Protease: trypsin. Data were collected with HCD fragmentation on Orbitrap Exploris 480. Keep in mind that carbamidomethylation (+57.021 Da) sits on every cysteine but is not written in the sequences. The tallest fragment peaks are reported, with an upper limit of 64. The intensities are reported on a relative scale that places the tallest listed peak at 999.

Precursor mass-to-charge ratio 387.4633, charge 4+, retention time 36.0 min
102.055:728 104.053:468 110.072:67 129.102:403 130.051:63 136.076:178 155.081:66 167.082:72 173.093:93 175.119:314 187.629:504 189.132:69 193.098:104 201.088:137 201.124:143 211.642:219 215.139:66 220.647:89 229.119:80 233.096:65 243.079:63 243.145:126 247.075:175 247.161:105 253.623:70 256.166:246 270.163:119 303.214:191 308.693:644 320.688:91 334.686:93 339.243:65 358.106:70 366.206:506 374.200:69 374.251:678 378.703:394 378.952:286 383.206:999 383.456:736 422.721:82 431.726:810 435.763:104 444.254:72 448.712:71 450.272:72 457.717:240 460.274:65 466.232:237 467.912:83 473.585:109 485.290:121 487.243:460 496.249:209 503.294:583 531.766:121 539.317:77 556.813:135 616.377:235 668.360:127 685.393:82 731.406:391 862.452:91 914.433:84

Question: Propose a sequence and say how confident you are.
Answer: KKVEAEMDLEAKR (prob. 0.99)

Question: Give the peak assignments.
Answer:
102.055 → E immonium
104.053 → M immonium
129.102 → b2++
173.093 → int EA-CO
175.119 → y1
187.629 → y3++
201.088 → int EA
201.124 → int VE-CO
229.119 → int VE
243.145 → y4-H2O++
247.075 → int MD
270.163 → b5-NH3++
303.214 → y2
308.693 → y5++
334.686 → b6-NH3++
339.243 → b3-NH3
366.206 → y6++
374.251 → y3
383.206 → precursor-NH3++++
383.456 → precursor-NH3++++ 13C
422.721 → y7-H2O++
431.726 → y7++
457.717 → b8-NH3++
466.232 → b8++
473.585 → y12+++
487.243 → y8-H2O++
496.249 → y8++
503.294 → y4
531.766 → y9++
539.317 → b5-NH3
616.377 → y5
668.360 → b6-NH3
685.393 → b6
731.406 → y6
862.452 → y7
914.433 → b8-NH3

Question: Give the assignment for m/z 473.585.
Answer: The ion at m/z 473.585 is y12+++, corresponding to the last 12 residues (KVEAEMDLEAKR), charge 3+.

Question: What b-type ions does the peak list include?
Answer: b2, b6 and b8.